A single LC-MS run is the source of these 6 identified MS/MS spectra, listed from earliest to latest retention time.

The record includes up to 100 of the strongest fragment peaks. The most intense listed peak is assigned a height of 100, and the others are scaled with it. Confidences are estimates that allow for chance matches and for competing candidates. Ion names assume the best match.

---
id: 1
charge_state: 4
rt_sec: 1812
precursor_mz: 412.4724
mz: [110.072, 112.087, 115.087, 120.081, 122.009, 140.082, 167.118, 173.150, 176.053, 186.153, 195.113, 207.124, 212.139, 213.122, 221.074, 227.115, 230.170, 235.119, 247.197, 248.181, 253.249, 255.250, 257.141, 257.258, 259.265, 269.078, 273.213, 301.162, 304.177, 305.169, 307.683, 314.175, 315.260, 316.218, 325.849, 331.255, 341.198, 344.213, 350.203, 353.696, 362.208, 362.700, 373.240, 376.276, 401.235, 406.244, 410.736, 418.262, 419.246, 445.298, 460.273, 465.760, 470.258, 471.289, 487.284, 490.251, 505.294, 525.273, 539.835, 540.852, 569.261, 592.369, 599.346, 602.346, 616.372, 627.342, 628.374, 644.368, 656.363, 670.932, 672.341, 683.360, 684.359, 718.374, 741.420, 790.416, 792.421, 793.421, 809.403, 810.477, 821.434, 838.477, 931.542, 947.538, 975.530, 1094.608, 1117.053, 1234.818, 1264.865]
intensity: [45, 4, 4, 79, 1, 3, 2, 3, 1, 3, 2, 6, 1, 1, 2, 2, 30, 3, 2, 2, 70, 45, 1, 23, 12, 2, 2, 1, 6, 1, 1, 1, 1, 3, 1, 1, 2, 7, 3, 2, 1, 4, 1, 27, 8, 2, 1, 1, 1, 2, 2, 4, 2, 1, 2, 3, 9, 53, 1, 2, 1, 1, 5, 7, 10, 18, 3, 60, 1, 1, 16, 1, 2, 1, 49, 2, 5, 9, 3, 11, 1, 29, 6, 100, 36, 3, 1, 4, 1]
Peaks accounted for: {"y1 +K[+229.1629]": 376.276, "y2 +C[+45.9877]": 525.273, "y3 +F": 672.341, "y4 +H": 809.403, "b1 +[+229.1629]-N": 344.213, "b2 +G": 401.235, "b4 +SR": 644.368, "b5 +P": 741.420, "b6 +P": 838.477, "b7 +H": 975.530, "b7³⁺": 325.849, "b3-H2O": 470.258, "b4-NH3": 627.342, "b4-NH3²⁺": 314.175, "b5-H2O²⁺": 362.208, "b5-NH3²⁺": 362.700, "b6-H2O²⁺": 410.736, "a1": 316.218, "a2": 373.240, "a3": 460.273, "a4": 616.372, "a6": 810.477, "a7": 947.538, "int. PP-CO": 167.118, "int. PP": 195.113, "int. PH-CO": 207.124, "int. PH": 235.119, "int. GSR": 301.162, "imm(H)": 110.072, "imm(R-NH3)": 112.087, "imm(F)": 120.081, "whole tag": 230.170}
Peptide: [+229.1629]-NGSRPPHFC[+45.9877]K[+229.1629]
Certainty: fairly high
Measured neutral mass: 1645.860 Da

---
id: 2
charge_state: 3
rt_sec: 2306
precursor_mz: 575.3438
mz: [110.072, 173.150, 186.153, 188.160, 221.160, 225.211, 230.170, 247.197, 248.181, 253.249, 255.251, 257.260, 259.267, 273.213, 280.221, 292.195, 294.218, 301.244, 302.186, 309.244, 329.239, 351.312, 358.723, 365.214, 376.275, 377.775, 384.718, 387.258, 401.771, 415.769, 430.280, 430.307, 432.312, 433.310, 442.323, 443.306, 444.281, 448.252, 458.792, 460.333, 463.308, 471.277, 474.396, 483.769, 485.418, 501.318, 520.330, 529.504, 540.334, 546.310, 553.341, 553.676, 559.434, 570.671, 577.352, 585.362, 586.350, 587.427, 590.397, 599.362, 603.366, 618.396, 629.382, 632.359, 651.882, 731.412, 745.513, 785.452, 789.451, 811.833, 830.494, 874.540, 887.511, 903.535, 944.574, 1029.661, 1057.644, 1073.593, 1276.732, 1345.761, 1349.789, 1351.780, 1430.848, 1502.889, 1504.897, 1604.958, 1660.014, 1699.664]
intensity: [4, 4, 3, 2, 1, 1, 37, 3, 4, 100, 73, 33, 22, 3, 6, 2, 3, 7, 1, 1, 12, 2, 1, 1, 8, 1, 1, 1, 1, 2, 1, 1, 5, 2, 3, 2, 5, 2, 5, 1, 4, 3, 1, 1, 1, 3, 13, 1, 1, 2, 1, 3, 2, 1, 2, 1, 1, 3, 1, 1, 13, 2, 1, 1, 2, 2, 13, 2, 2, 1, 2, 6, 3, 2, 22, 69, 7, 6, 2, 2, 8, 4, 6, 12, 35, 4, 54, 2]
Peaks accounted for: {"y1 +K[+229.1629]": 376.275, "y2 +S": 463.308, "y3 +G": 520.330, "b1 +[+229.1629]-K[+229.1629]": 587.427, "b1²⁺": 294.218, "b2²⁺ +W": 387.258, "b3²⁺ +G": 415.769, "b4²⁺ +G": 444.281, "b5 +G": 944.574, "y4-CH4SO": 603.366, "y7-CH4SO": 830.494, "y8-CH4SO": 887.511, "y9-CH4SO": 1073.593, "a1": 559.434, "a2": 745.513, "whole tag": 230.170}
Peptide: [+229.1629]-K[+229.1629]WGGGIM[+15.9949]GSK[+229.1629]
Certainty: fairly high
Precursor mass error: +2.1 ppm; Cleavages seen: 8 of 9; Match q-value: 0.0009; Measured neutral mass: 1723.010 Da; Stretches of unproven order: I6-M7

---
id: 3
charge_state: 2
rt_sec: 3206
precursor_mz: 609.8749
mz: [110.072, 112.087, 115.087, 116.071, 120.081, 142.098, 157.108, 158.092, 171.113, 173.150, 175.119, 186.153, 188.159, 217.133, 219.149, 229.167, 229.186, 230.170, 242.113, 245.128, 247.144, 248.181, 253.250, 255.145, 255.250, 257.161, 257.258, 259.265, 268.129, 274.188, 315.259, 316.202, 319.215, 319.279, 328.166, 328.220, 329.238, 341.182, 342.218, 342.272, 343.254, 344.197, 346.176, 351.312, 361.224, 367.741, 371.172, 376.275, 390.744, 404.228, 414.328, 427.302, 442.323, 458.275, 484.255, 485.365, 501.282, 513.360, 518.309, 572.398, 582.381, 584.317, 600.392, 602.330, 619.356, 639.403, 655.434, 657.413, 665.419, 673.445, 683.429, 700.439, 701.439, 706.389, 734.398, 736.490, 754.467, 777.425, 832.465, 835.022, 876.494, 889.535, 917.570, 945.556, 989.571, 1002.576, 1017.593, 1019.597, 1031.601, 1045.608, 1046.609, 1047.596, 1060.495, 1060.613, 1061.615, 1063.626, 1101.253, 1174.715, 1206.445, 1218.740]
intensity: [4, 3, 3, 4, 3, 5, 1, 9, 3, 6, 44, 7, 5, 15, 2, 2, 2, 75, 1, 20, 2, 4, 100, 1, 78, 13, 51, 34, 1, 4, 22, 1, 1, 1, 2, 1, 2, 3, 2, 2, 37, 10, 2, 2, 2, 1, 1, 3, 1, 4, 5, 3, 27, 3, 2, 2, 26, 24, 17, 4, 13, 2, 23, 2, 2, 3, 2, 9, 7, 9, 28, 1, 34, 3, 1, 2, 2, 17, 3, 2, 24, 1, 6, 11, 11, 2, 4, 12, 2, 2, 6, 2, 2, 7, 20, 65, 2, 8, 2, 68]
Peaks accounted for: {"y1 +R": 175.119, "y2 +V": 274.188, "y4 +PF": 518.309, "y5 +T": 619.356, "y6 +S": 706.389, "y7 +A": 777.425, "y8 +V": 876.494, "b1 +[+229.1629]-L": 343.254, "b2 +V": 442.323, "b3 +A": 513.360, "b4 +S": 600.392, "b5 +T": 701.439, "b7 +PF": 945.556, "y1-H2O": 157.108, "y1-NH3": 158.092, "y2-NH3": 257.161, "y3-NH3": 404.228, "y4-NH3": 501.282, "y5-NH3": 602.330, "b4-H2O": 582.381, "b5-H2O": 683.429, "a1": 315.259, "a2": 414.328, "a3": 485.365, "a4": 572.398, "a5": 673.445, "a7": 917.570, "p": 1218.740, "int. TPF-H2O": 328.166, "int. PFV": 344.197, "int. TPF": 346.176, "imm(R-NH3)": 112.087, "imm(F)": 120.081, "whole tag": 230.170}
Peptide: [+229.1629]-LVASTPFVR
Certainty: high
Precursor mass error: +1.4 ppm; Cleavages seen: 7 of 8; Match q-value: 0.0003; Measured neutral mass: 1217.735 Da; Stretches of unproven order: P6-F7

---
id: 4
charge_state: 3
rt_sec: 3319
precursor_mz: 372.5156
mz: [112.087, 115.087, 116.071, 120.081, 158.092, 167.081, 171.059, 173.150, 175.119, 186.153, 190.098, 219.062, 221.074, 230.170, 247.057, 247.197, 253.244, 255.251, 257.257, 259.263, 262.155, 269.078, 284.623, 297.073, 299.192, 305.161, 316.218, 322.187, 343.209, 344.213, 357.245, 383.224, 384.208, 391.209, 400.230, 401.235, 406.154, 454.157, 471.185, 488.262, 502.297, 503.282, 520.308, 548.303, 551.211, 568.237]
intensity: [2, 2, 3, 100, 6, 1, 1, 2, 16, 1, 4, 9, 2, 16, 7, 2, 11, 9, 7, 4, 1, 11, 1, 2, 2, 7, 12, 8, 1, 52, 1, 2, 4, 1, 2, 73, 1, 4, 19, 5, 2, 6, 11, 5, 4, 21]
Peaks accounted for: {"y1 +R": 175.119, "y2 +F": 322.187, "y3 +C[+45.9877]": 471.185, "y4 +P": 568.237, "y4²⁺": 284.623, "b1 +[+229.1629]-N": 344.213, "b2 +G": 401.235, "b3 +F": 548.303, "y1-NH3": 158.092, "y2-NH3": 305.161, "y3-NH3": 454.157, "y4-NH3": 551.211, "b2-H2O": 383.224, "b2-NH3": 384.208, "a1": 316.218, "a3": 520.308, "int. PC[+45.9877]-CO": 219.062, "int. PC[+45.9877]": 247.057, "int. C[+45.9877]F-CO": 269.078, "int. C[+45.9877]F": 297.073, "imm(R-NH3)": 112.087, "imm(F)": 120.081, "whole tag": 230.170}
Peptide: [+229.1629]-NGFPC[+45.9877]FR
Certainty: fairly high
Measured neutral mass: 1114.525 Da

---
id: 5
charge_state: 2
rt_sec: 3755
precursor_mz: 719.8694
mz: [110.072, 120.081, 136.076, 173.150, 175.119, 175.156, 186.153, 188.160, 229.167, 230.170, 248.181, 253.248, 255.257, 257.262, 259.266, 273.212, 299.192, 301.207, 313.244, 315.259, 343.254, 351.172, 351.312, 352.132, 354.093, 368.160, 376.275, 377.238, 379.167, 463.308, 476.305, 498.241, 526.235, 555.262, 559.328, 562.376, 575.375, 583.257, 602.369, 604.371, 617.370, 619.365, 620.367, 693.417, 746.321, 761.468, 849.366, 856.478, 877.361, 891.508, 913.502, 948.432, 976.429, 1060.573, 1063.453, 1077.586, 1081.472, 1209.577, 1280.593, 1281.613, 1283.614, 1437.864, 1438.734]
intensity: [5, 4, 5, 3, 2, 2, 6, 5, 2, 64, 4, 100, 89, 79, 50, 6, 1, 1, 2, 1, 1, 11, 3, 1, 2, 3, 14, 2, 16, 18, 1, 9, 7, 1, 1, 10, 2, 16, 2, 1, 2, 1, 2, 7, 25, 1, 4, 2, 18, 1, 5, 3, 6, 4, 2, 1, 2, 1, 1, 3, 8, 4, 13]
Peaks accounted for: {"y1 +K[+229.1629]": 376.275, "y2 +S": 463.308, "y3 +V": 562.376, "y4 +M": 693.417, "y5 +Y": 856.478, "y6 +G": 913.502, "y7 +F": 1060.573, "b1 +[+229.1629]-C[+45.9877]": 379.167, "b2 +F": 526.235, "b3 +G": 583.257, "b4 +Y": 746.321, "b5 +M": 877.361, "b6 +V": 976.429, "b7 +S": 1063.453, "a1": 351.172, "a2": 498.241, "a3": 555.262, "a5": 849.366, "a6": 948.432, "p": 1438.734, "int. GYM": 352.132, "int. FGY": 368.160, "imm(F)": 120.081, "imm(Y)": 136.076, "whole tag": 230.170}
Peptide: [+229.1629]-C[+45.9877]FGYMVSK[+229.1629]
Certainty: fairly high
Measured neutral mass: 1437.724 Da

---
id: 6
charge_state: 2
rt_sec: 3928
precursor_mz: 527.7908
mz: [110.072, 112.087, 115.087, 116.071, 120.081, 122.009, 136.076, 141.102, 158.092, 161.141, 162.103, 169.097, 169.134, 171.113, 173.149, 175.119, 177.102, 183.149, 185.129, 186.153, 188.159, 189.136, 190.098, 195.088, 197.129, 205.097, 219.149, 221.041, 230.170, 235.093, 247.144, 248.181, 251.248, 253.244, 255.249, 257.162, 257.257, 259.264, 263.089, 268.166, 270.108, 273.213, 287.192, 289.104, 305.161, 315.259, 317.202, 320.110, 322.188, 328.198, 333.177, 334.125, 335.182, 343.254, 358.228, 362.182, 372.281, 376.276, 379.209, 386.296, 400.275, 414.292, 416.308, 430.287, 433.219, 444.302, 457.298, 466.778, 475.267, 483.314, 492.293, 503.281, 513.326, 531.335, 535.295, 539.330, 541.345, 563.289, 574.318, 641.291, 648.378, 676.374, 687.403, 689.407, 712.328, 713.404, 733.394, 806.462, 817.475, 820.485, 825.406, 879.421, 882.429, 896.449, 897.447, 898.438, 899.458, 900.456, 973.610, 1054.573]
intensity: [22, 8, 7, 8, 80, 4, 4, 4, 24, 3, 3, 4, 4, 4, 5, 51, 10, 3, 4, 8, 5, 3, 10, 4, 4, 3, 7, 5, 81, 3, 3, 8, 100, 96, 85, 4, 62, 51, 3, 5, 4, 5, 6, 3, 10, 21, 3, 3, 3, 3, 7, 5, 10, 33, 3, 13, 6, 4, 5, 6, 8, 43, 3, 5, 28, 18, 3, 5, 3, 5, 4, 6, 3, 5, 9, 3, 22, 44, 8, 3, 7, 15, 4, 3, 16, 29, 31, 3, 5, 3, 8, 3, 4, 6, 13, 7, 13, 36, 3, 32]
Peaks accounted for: {"y1 +R": 175.119, "y2 +F": 322.188, "y3 +G": 379.209, "y4 +L": 492.293, "y5 +C[+45.9877]": 641.291, "y6 +A": 712.328, "b1 +[+229.1629]-L": 343.254, "b2 +A": 414.292, "b3 +C[+45.9877]": 563.289, "b4 +L": 676.374, "b5 +G": 733.394, "y1-NH3": 158.092, "y2-NH3": 305.161, "y3-NH3": 362.182, "y4-NH3": 475.267, "a1": 315.259, "a2": 386.296, "a3": 535.295, "a4": 648.378, "p": 1054.573, "int. C[+45.9877]LG": 320.110, "int. AC[+45.9877]L": 334.125, "imm(R-NH3)": 112.087, "imm(F)": 120.081, "whole tag": 230.170}
Peptide: [+229.1629]-LAC[+45.9877]LGFR
Certainty: fairly high
Measured neutral mass: 1053.567 Da

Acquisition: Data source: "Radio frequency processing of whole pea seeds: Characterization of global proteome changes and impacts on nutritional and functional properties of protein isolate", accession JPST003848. Derived from Lathyrus oleraceus subsp. oleraceus. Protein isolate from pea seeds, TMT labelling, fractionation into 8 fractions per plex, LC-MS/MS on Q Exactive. Recorded for this sample: material: seed protein isolate. The protease used was trypsin. Recorded on Q Exactive.